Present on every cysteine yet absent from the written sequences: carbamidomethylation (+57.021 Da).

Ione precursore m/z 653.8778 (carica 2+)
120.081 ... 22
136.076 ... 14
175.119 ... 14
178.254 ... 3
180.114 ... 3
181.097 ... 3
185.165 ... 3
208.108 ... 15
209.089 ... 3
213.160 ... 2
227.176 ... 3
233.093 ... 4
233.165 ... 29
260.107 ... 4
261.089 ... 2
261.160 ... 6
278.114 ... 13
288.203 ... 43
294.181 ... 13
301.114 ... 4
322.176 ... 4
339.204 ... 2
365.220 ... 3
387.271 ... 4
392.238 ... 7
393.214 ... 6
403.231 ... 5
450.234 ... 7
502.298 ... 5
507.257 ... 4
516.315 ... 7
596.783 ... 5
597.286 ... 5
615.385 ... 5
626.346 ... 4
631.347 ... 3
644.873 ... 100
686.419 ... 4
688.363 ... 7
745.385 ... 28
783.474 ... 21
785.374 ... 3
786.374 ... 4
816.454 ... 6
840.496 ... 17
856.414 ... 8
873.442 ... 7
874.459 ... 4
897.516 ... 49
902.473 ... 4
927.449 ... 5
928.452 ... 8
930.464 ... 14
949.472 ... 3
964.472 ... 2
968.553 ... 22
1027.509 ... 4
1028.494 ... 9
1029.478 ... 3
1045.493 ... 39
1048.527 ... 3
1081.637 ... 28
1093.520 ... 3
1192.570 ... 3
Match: QPLAGGPAVELVR
P(correct): 99%
Modifications: none | Molecular formula: C58H99N17O17 | Theoretical neutral mass: 1305.7405 Da | Precursor mass error: +0.4 ppm | Matched intensity: 48% | Neutral mass: 1305.741 Da | Order not shown by the fragments: Q1-P2, L11-V12
Peak identities: 175.119 is y(1), 387.271 is y(3), 516.315 is y(4), 615.385 is y(5), 686.419 is y(6), 783.474 is y(7), 392.238 is y(7)++, 840.496 is y(8), 897.516 is y(9), 968.553 is y(10), 1081.637 is y(11), 339.204 is b(3), 208.108 is b(2)-H2O, 209.089 is b(2)-NH3, 322.176 is b(3)-NH3, 393.214 is b(4)-NH3, 450.234 is b(5)-NH3, 507.257 is b(6)-NH3, 902.473 is b(10)-H2O, 644.873 is p-H2O++, 185.165 is int LV-CO, 213.160 is int LV

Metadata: The sample analysed here came from Moorella thermoacetica ATCC 39073. Experimental condition: strain: ATCC 39073. The peptides come from proteins digested with trypsin. For these measurements the instrument was Orbitrap Fusion Lumos and fragmentation was done by HCD.